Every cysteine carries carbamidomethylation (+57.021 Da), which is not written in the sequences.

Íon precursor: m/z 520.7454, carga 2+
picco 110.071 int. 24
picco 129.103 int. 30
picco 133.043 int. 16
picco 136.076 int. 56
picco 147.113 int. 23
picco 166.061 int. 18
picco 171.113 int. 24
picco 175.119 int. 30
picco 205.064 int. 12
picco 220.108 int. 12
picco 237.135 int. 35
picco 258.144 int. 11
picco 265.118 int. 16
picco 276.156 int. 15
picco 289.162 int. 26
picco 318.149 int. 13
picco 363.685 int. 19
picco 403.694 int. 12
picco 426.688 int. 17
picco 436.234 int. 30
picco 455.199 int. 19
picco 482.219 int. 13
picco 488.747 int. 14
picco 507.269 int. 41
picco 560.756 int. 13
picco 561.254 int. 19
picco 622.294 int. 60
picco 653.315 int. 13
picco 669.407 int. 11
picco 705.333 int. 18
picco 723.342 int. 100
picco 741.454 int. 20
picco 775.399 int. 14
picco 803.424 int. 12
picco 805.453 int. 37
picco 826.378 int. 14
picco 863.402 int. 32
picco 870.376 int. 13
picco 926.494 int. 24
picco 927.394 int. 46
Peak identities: b(2) at 171.113 | y(1) at 175.119 | int(GM(ox)) at 205.064 | y(3) at 289.162 | b(3) at 318.149 | y(8)-H2O++ at 426.688 | y(4) at 436.234 | y(9)-H2O++ at 455.199 | prec-CH4SO++ at 488.747 | y(5) at 507.269 | y(6) at 622.294 | y(7)-H2O at 705.333 | y(7) at 723.342 | y(9)-CH4SO at 863.402 | y(8) at 870.376 | y(9) at 927.394
Shortlist: {"LGM(ox)TDAFGGR": 0.99}
Mods: oxidation on M3; Chemical formula: C43H69N13O15S; Theoretical neutral mass: 1039.4757 Da; Precursor mass error: +0.5 ppm; Matched intensity: 51%; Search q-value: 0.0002; Measured neutral mass: 1039.476 Da

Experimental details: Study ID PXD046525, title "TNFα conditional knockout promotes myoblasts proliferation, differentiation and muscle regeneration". The sample under study is from Mus musculus. The study asks how loss of TNFα in muscle affects myoblast differentiation and which proteins in the TNFα pathway change. Primary myoblasts from floxed control and TNFα conditional knockout mice were differentiated for 2 days, and their nuclear and cytoplasmic proteins were profiled separately. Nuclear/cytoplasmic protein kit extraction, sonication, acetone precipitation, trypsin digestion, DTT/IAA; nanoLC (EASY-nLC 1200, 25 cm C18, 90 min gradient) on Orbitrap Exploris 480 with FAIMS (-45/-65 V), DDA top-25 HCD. Recorded for this sample: material: primary myoblasts; genotype: floxed control (Tnf flox); time: 2 days differentiation; extract: cytoplasmic protein fraction. Protease for the digest: trypsin. Tandem mass spectra were obtained on Orbitrap Exploris 480 by means of HCD fragmentation.